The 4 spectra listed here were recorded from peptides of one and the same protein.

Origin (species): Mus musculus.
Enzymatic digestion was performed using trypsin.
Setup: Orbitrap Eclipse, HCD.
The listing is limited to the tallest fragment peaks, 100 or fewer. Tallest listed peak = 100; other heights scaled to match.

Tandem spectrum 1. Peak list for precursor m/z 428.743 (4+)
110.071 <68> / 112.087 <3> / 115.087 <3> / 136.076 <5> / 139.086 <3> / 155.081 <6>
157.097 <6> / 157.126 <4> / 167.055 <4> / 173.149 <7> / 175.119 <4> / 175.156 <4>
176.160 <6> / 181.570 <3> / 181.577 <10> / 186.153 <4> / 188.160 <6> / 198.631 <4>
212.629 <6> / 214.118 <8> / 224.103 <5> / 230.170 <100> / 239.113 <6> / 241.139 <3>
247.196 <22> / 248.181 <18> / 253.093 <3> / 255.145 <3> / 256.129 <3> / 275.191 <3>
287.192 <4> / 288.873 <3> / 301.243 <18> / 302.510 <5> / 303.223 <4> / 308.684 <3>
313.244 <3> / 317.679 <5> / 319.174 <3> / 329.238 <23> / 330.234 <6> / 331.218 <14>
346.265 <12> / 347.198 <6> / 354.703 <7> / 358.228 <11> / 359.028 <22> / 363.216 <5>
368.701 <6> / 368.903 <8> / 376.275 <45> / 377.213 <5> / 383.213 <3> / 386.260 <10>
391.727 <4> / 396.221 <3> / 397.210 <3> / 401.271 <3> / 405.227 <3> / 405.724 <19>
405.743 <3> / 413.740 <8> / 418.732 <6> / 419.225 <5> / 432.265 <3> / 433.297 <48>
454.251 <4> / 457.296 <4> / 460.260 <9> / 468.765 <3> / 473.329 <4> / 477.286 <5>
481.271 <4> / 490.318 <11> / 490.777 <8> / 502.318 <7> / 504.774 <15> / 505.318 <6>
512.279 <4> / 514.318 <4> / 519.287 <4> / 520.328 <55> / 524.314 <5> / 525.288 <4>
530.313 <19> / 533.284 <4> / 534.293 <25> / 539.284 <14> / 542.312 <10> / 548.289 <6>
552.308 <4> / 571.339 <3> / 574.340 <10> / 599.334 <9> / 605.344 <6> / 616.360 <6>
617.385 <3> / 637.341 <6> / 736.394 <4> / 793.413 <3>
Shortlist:
  (tmt)-TERHTPGSPSGK(tmt) [high, 99%]
Matched peaks:
- 110.071: H immonium
- 112.087: R-NH3 immonium
- 230.170: cleaved tag
- 256.129: int TPG
- 303.223: a1
- 308.684: b3++
- 331.218: b1
- 368.701: b4-NH3++
- 376.275: y1
- 377.213: b4++
- 418.732: b5-H2O++
- 419.225: b5-NH3++
- 432.265: a2
- 433.297: y2
- 460.260: b2
- 502.318: y3-H2O
- 504.774: b7++
- 520.328: y3
- 539.284: b8-H2O++
- 548.289: b8++
- 599.334: b3-NH3
- 616.360: b3
- 617.385: y4
- 736.394: b4-NH3

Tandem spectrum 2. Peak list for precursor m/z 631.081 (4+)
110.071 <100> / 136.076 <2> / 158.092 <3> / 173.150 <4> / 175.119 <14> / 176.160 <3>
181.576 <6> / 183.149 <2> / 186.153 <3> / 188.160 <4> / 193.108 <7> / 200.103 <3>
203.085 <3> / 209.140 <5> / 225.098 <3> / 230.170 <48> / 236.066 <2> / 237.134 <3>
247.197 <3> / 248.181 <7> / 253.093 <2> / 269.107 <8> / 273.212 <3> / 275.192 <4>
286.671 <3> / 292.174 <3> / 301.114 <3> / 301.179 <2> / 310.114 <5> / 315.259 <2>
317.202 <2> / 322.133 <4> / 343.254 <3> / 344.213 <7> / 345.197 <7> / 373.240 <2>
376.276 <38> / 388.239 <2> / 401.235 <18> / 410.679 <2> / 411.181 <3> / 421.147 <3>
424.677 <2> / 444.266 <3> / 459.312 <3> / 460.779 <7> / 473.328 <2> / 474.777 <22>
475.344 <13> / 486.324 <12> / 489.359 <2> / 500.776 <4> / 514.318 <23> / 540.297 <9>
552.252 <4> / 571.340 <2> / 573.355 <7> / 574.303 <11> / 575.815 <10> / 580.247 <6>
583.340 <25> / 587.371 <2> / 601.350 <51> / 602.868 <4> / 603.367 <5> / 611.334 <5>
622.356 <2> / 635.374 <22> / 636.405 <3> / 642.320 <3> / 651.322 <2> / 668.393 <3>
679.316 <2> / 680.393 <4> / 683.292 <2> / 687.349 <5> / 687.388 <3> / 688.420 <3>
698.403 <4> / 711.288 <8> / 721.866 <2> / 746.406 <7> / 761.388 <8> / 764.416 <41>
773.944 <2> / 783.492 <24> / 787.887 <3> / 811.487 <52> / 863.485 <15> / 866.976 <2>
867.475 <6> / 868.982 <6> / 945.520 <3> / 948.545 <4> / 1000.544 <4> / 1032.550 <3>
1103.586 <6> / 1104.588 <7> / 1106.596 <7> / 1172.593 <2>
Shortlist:
  (tmt)-NGLSPLHMAAQGDHVEC(cam)VK(tmt) [high, 99%]
Matched peaks:
- 110.071: H immonium
- 200.103: int AQ
- 203.085: int MA
- 209.140: int HV-CO
- 225.098: int DH-CO
- 230.170: cleaved tag
- 237.134: int HV
- 253.093: int DH
- 269.107: int HM
- 301.114: int QGD
- 310.114: int GDH
- 344.213: b1
- 373.240: a2
- 376.276: y1
- 401.235: b2
- 411.181: int HMAA
- 474.777: b7++
- 475.344: y2
- 486.324: a3
- 500.776: y6++
- 514.318: b3
- 540.297: b8++
- 573.355: a4
- 575.815: b9++
- 583.340: b4-H2O
- 601.350: b4
- 611.334: b10++
- 635.374: y3
- 642.320: y9-NH3++
- 680.393: b5-H2O
- 698.403: b5
- 721.866: y11++
- 746.406: y4-H2O
- 761.388: b13++
- 764.416: y4
- 783.492: a6
- 811.487: b6
- 863.485: y5
- 948.545: b7
- 1000.544: y6
- 1172.593: y8

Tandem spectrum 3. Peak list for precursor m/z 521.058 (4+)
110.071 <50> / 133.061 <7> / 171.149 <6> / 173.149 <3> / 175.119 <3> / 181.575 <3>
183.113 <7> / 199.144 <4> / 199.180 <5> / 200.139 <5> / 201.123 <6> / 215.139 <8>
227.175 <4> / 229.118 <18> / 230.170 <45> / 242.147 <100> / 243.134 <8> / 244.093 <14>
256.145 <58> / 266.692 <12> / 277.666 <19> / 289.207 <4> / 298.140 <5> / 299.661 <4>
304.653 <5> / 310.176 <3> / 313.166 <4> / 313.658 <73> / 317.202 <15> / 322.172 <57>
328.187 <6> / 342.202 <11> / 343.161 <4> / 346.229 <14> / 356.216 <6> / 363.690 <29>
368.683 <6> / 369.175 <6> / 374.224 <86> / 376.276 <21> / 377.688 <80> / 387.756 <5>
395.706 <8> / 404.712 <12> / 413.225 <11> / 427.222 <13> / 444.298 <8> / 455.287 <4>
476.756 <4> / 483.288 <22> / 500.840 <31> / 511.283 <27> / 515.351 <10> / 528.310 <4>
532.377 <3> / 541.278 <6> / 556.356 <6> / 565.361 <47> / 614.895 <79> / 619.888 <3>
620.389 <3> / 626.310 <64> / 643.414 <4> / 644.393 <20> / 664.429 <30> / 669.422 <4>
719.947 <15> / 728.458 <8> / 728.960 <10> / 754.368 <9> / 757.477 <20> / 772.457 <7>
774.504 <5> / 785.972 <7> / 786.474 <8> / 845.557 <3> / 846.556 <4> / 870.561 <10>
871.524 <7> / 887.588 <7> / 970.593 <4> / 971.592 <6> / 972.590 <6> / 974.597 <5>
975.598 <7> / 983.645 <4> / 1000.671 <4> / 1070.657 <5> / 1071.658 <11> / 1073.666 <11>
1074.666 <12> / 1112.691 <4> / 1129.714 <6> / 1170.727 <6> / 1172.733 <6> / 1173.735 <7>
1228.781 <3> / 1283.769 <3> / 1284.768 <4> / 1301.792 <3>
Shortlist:
  (tmt)-SGHDQVVELLLERK(tmt) [high, 99%]
Matched peaks:
- 110.071: H immonium
- 171.149: int VV-CO
- 199.144: int VV
- 199.180: int LL-CO
- 201.123: int VE-CO
- 215.139: int EL-CO
- 227.175: int LL
- 229.118: int VE
- 230.170: cleaved tag
- 243.134: int EL
- 244.093: int DQ
- 256.145: b3++
- 266.692: y2++
- 289.207: a1
- 304.653: b4-H2O++
- 310.176: int VVE-H2O
- 313.658: b4++
- 317.202: b1
- 328.187: int VVE
- 342.202: int VEL
- 343.161: int DQV
- 346.229: a2
- 356.216: b2-H2O
- 368.683: b5-H2O++
- 369.175: b5-NH3++
- 374.224: b2
- 376.276: y1
- 377.688: b5++
- 387.756: y4++
- 427.222: b6++
- 444.298: y5++
- 455.287: int VELL
- 476.756: b7++
- 483.288: a3
- 500.840: y6++
- 511.283: b3
- 515.351: y2-NH3
- 532.377: y2
- 541.278: b8++
- 556.356: y7-H2O++
- 565.361: y7++
- 614.895: y8++
- 626.310: b4
- 643.414: y3-H2O
- 644.393: y3-NH3
- 664.429: y9++
- 719.947: y10-NH3++
- 728.458: y10++
- 728.960: y10++ M+1
- 754.368: b5
- 757.477: y4-NH3
- 774.504: y4
- 785.972: y11++
- 786.474: y11++ M+1
- 870.561: y5-NH3
- 887.588: y5
- 983.645: y6-NH3
- 1000.671: y6
- 1112.691: y7-NH3
- 1129.714: y7
- 1228.781: y8

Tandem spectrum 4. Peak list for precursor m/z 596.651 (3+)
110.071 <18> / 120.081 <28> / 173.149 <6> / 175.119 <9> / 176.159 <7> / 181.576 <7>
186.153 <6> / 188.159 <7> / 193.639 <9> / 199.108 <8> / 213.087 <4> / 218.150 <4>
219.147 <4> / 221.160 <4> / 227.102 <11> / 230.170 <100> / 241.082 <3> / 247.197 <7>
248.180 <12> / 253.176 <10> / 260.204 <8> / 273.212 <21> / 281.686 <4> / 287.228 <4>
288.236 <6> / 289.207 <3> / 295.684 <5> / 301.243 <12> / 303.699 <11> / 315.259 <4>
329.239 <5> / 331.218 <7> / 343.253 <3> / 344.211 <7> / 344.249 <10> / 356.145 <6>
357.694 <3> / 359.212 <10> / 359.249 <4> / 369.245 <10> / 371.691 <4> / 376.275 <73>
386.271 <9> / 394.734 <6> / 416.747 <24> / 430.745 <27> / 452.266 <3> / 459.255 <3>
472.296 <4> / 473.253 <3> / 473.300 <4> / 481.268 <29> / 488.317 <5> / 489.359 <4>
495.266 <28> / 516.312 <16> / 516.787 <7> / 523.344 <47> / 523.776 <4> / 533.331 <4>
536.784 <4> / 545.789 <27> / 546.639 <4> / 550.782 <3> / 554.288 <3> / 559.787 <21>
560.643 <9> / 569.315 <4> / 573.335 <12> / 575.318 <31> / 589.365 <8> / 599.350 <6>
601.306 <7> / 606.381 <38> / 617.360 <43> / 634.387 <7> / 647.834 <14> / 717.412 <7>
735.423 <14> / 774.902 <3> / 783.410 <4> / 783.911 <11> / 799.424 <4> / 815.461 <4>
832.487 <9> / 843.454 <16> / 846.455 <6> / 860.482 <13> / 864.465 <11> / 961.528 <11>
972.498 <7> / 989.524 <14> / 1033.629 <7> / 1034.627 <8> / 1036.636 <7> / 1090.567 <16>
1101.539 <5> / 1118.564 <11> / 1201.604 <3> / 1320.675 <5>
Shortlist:
  (tmt)-RFTPEEEM(ox)FK(tmt) [high, 99%]
Matched peaks:
- 120.081: F immonium
- 193.639: b1++
- 230.170: cleaved tag
- 356.145: int PEE
- 359.249: y1-NH3
- 376.275: y1
- 386.271: b1
- 430.745: b5++
- 495.266: b6++
- 516.312: b2-NH3
- 523.344: y2
- 550.782: b7-H2O++
- 559.787: b7++
- 575.318: precursor-CH4SO+++
- 606.381: y3-CH4SO
- 617.360: b3-NH3
- 634.387: b3
- 735.423: y4-CH4SO
- 799.424: y4
- 832.487: a5
- 843.454: b5-NH3
- 860.482: b5
- 864.465: y5-CH4SO
- 961.528: a6
- 972.498: b6-NH3
- 989.524: b6
- 1090.567: a7
- 1101.539: b7-NH3
- 1118.564: b7
- 1201.604: b8-CH4SO

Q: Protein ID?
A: Ankyrin-2 (Ank2, Q8C8R3).